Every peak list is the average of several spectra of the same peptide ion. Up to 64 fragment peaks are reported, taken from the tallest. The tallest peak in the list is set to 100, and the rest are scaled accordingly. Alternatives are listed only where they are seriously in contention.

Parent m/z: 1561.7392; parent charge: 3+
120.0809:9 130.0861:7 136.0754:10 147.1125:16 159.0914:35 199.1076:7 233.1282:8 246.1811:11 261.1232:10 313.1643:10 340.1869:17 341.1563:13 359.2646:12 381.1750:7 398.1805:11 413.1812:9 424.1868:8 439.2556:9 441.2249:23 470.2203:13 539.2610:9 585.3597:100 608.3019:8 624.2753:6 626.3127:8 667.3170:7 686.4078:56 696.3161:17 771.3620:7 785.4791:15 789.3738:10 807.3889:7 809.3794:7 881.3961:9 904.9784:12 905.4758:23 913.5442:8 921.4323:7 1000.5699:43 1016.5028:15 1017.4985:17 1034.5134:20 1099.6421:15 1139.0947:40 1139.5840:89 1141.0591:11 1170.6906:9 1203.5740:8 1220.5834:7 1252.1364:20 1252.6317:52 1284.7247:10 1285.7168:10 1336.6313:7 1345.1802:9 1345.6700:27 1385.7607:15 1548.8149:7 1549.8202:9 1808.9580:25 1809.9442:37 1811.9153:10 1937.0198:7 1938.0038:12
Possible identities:
#1 EVVNTTYNLWDYGYGAFWPEPGWGAPYYTN(+0.98)AVSQVTPELVK [0.99]
Calculated mass: 4682.1958 Da; Intensity explained: 75%; Backbone bonds with an ion: 21 of 40; Order not fixed by the main ion series: E1-Y7, D11-F17, P19-E20, P21-W23, G24-A25, P26-Y27, Y28-T29, P37-E38
Annotated peaks: [(120.08, "imm(F)"), (130.09, "y1-NH3"), (136.08, "imm(Y)"), (147.11, "y1"), (159.09, "imm(W)"), (199.11, "internal TP"), (233.13, "internal PY-CO"), (246.18, "y2"), (261.12, "internal PY"), (340.19, "internal PEL"), (341.16, "internal PGW"), (359.26, "y3"), (381.18, "internal PEPG"), (398.18, "internal PGWG"), (413.18, "internal WPE"), (424.19, "internal PYY"), (439.26, "internal PELV"), (585.36, "y5"), (624.28, "internal PEPGWG"), (626.31, "b6-H2O"), (686.41, "y6"), (785.48, "y7"), (789.37, "b7-H2O"), (807.39, "b7"), (905.48, "y16²⁺"), (913.54, "y8"), (921.43, "b8"), (1000.57, "y9"), (1016.50, "b9-H2O"), (1017.50, "b9-NH3"), (1034.51, "b9"), (1099.64, "y10"), (1139.58, "y21²⁺"), (1170.69, "y11"), (1203.57, "b10-NH3"), (1220.58, "b10"), (1252.63, "y23²⁺"), (1285.72, "y12"), (1336.63, "y24-H2O²⁺"), (1345.67, "y24²⁺"), (1549.82, "y14"), (1809.94, "y16"), (1938.00, "y18")]

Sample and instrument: This one is from Escherichia coli. The fragmentation method was HCD.